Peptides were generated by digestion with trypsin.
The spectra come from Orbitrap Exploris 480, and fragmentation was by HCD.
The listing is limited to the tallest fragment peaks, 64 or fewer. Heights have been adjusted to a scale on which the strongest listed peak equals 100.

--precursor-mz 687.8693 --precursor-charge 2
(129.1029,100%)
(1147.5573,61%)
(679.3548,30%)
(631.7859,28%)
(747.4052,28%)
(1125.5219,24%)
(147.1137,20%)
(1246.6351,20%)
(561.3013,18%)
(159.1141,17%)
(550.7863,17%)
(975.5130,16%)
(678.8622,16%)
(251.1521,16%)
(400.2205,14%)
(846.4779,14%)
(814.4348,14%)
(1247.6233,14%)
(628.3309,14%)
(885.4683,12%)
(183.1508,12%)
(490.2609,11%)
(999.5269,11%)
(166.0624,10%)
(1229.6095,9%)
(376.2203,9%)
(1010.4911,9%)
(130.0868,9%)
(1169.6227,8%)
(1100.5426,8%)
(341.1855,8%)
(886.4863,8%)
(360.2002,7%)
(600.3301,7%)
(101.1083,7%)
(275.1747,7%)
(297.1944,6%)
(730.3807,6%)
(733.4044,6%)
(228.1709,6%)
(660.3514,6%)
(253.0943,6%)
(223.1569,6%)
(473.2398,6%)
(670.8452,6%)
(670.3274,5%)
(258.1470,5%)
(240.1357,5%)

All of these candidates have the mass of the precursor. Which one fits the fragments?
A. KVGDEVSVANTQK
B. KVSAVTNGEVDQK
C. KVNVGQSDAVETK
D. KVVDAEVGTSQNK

A: KVGDEVSVANTQK.

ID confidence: very high, 99%
What each peak is:
* 101.1083 = a1
* 129.1029 = y1-H2O
* 130.0868 = y1-NH3
* 147.1137 = y1
* 228.1709 = b2
* 258.1470 = y2-NH3
* 275.1747 = y2
* 376.2203 = y3
* 400.2205 = b4
* 473.2398 = y4-NH3
* 490.2609 = y4
* 550.7863 = b11²⁺
* 561.3013 = y5
* 628.3309 = b6
* 678.8622 = p-H2O²⁺
* 679.3548 = p-NH3²⁺
* 730.3807 = y7-NH3
* 747.4052 = y7
* 814.4348 = b8
* 846.4779 = y8
* 885.4683 = b9
* 975.5130 = y9
* 999.5269 = b10
* 1147.5573 = y11
* 1229.6095 = y12-NH3
* 1246.6351 = y12